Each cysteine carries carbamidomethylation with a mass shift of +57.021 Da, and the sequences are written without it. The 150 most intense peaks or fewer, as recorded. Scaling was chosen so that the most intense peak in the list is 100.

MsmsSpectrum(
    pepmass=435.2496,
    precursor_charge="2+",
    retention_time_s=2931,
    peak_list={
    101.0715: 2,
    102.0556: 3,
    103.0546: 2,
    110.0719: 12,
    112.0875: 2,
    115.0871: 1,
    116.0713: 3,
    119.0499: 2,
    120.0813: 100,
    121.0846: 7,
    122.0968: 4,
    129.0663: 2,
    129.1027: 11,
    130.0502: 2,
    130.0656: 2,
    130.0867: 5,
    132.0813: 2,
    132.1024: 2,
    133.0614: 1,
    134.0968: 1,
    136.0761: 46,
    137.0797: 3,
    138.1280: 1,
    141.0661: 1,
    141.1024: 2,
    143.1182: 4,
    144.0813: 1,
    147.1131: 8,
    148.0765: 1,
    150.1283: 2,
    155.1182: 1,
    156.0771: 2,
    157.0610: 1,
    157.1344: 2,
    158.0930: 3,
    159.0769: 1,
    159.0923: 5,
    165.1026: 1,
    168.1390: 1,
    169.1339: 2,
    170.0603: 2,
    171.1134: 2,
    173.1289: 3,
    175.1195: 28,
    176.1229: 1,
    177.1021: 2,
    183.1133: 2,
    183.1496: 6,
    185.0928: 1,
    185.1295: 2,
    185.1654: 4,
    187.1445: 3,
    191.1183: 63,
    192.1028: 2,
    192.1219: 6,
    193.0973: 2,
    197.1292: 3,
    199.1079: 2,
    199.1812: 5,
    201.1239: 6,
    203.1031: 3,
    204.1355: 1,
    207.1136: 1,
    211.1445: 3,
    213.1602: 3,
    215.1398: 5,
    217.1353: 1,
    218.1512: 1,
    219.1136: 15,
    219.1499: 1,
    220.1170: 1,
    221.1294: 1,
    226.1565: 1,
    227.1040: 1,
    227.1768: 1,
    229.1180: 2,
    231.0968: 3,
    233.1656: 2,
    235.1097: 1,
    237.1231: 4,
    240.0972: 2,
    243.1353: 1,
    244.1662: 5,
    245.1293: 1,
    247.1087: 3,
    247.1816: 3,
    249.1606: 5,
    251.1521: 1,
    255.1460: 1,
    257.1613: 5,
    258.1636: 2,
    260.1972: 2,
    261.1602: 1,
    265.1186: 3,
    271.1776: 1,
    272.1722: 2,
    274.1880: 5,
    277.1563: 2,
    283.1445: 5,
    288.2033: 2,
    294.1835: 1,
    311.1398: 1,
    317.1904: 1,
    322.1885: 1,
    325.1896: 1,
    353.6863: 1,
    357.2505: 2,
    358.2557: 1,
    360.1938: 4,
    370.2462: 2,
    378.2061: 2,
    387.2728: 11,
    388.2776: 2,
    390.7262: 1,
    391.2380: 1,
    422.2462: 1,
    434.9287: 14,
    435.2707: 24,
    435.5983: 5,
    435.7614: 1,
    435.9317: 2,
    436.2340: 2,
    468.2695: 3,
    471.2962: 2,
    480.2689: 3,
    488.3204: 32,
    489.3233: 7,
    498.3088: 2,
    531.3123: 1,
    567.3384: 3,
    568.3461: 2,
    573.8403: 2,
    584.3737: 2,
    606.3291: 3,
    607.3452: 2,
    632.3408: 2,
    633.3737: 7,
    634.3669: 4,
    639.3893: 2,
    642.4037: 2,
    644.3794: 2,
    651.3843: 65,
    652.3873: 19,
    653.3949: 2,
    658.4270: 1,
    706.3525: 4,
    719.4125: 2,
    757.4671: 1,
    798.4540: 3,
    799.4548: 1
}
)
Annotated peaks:
175.12,y1+ +R
274.19,y2+ +V
387.27,y3+ +L
488.32,y4+ +T
651.38,y5+ +Y
798.45,y6+ +F
219.11,b2+ +AF
158.09,y1-NH3+
257.16,y2-NH3+
370.25,y3-NH3+
471.30,y4-NH3+
633.37,y5-H2O+
317.19,y5-H2O++
390.73,y6-H2O++
191.12,a2+
185.17,LV-CO internal
187.14,TL-CO internal
197.13,TL-H2O internal
213.16,LV internal
215.14,TL internal
237.12,YT-CO internal
247.11,YT-H2O internal
265.12,YT internal
283.14,FY-CO internal
311.14,FY internal
360.19,YTL-H2O internal
378.21,YTL internal
112.09,imm(R-NH3)
120.08,imm(F)
136.08,imm(Y)
121.08,imm(F) 13C
137.08,imm(Y) 13C
176.12,y1+ 13C
192.12,a2+ 13C
220.12,b2+ 13C
258.16,y2-NH3+ 13C
388.28,y3+ 13C
489.32,y4+ 13C
652.39,y5+ 13C
653.39,y5+ 13C2
799.45,y6+ 13C
Shortlist:
#1 AFYTLVR	secure
Mods: none | Chemical formula: C42H64N10O10 | Monoisotopic mass: 868.4807 Da | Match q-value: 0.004 | Peptide ends: one end was not made by the enzyme

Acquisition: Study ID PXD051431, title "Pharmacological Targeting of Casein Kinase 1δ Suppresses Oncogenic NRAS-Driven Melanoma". The sample comes from Homo sapiens. The study asks how oncogenic NRAS Q61 mutants are stabilised in melanoma and identifies CK1δ and the deubiquitinase USP46 as regulators. Tandem affinity purification coupled to mass spectrometry was used to find interactors of FLAG-S-tagged NRAS Q61R and USP46, compared with an empty vector control, in melanoma cells. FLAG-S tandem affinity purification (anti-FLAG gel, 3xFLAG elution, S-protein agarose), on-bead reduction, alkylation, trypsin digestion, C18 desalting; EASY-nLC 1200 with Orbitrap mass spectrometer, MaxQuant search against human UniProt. The proteins underwent trypsin digestion. Fragmentation by HCD; spectra measured on Q Exactive.